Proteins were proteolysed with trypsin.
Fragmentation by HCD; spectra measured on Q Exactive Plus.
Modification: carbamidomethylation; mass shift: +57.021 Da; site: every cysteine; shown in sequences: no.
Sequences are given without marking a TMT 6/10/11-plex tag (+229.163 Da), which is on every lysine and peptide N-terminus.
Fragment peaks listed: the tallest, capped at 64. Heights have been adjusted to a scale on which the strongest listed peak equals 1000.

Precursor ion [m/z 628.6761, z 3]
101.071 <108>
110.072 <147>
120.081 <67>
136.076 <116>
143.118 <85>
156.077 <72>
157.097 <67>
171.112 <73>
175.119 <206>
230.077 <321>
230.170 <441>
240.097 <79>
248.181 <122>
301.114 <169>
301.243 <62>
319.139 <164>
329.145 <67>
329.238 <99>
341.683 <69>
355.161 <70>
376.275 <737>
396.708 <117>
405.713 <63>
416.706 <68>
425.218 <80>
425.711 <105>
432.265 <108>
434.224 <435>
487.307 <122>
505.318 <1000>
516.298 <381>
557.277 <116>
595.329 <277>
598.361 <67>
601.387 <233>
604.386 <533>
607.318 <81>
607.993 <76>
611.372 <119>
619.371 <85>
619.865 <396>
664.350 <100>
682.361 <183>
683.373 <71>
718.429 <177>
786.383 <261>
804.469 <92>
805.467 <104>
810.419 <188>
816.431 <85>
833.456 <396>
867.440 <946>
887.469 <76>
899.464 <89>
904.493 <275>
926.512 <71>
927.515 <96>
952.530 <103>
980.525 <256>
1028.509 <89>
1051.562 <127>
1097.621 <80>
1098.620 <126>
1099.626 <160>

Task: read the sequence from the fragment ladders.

Given a precursor m/z of 628.6761 and a charge of 3+, the neutral mass equals 1883.006 Da.

The y series is read from the C-terminus and starts from water plus a proton (19.018):
y1 376.275: +357.257 = K(+229.16)
y2 505.318: +129.043 = E
y3 604.386: +99.068 = V
y4 718.429: +114.043 = N
y5 833.456: +115.027 = D
y6 904.493: +71.037 = A
How far from the last y ion to MH+? 979.52 = a stretch that the mass alone does not identify

The b ions, taken from the N-terminus, build up from a proton (1.007):
b2 432.265: +431.258 = tentatively A + M, or T + T, after taking off the terminal +229.16, order unknown
b3 595.329: +163.064 = Y
b4 682.361: +87.032 = S
b5 810.419: +128.058 = Q
b6 867.440: +57.021 = G
b7 980.525: +113.085 = L/I
b8 1051.562: +71.037 = A

The steps fix [431.258]YSQGLADNVEK, where a mass stands for residues that they leave open. Each L may be isoleucine.

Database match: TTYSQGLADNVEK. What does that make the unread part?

The gap of 431.258 is [TMT6plex]-TT, calculated 431.258.
Calculated mass 1883.004 Da; observed 1883.006 Da.

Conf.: near certain
Fragment matches: 376.28 [y1] | 505.32 [y2] | 604.39 [y3] | 718.43 [y4] | 833.46 [y5] | 904.49 [y6] | 432.27 [b2] | 595.33 [b3] | 682.36 [b4] | 810.42 [b5] | 867.44 [b6] | 980.53 [b7] | 1051.56 [b8] | 487.31 [y2-18] | 816.43 [y5-17] | 887.47 [y6-17] | 664.35 [b4-18] | 952.53 [a7] | 143.12 [internal-GL-28] | 171.11 [internal-GL] | 230.08 [internal-DN] | 301.11 [internal-ADN] | 329.15 [internal-DNV] | 101.07 [immonium Q] | 136.08 [immonium Y] | 230.17 [tag ion]